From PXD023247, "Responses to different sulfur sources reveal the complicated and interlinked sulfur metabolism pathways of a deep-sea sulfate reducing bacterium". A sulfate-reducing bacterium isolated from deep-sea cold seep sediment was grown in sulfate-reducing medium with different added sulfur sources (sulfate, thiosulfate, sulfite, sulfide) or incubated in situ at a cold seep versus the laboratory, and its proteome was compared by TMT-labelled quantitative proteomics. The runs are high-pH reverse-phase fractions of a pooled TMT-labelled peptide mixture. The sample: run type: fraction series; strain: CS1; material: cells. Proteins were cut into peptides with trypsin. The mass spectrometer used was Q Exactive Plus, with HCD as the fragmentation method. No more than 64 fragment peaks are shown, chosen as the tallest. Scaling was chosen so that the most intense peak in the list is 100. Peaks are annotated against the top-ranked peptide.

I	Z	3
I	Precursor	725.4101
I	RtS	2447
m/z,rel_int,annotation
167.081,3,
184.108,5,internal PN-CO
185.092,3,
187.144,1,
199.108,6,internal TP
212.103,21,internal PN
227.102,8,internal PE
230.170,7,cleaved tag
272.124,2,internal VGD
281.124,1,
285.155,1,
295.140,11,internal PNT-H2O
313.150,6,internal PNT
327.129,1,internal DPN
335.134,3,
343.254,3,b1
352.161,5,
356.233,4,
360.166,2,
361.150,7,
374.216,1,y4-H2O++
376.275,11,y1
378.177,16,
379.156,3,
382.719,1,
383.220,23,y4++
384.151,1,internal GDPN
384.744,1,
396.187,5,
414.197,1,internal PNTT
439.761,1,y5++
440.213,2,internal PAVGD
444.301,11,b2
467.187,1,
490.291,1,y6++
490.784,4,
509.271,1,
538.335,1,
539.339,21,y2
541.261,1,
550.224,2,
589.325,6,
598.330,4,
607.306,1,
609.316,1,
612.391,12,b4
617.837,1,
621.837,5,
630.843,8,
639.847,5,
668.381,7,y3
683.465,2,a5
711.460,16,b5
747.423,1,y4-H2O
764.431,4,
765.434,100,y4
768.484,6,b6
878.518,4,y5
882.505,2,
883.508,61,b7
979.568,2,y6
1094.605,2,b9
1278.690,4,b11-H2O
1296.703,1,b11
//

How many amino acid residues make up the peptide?
16 residues in total.

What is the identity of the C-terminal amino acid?
K (lysine).

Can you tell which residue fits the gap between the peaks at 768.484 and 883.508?
Gap 115.024: aspartate (D), residue mass 115.027.

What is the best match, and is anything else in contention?
1. (+229.16)-LTPAVGDPNTTIPEYK(+229.16) - 0.99

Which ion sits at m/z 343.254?
The signal at m/z 343.254 corresponds to b1, namely the first residue (L), charge 1+.